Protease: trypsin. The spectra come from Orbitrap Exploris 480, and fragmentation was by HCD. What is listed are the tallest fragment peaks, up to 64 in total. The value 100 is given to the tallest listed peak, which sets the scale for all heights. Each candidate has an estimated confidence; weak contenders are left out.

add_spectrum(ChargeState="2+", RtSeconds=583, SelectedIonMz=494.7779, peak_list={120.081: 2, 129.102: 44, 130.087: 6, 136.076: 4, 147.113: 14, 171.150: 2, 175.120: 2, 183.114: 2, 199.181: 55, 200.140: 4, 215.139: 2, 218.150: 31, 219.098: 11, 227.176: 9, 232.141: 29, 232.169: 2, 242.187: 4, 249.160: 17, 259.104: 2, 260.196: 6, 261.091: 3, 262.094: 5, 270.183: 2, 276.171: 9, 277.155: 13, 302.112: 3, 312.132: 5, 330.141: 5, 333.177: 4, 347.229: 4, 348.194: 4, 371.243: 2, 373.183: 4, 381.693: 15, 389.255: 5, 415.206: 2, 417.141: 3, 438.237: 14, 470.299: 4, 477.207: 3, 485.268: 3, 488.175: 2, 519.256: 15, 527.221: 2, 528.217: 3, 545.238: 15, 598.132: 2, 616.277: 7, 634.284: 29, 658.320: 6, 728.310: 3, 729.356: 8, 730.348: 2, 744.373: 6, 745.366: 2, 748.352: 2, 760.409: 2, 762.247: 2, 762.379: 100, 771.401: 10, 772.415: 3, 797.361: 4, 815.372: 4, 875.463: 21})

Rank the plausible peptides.
IIKDWDAK
Probability: 99%
Also possible: none

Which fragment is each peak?
y1-H2O+ 129.102, y1-NH3+ 130.087, y1+ 147.113, a2+ 199.181, y2-H2O+ 200.140, y2+ 218.150, b2+ 227.176, IK internal 242.187, DW internal 302.112, y3+ 333.177, y6-NH3++ 373.183, y6++ 381.693, DWD internal 417.141, y7++ 438.237, b4+ 470.299, DWDA internal 488.175, y4+ 519.256, KDWD internal 545.238, y5-H2O+ 616.277, y5+ 634.284, y6-H2O+ 744.373, y6+ 762.379, b6+ 771.401, y7+ 875.463

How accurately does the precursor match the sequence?
Calculation gives m/z 494.7767, hence an error of +2.3 ppm.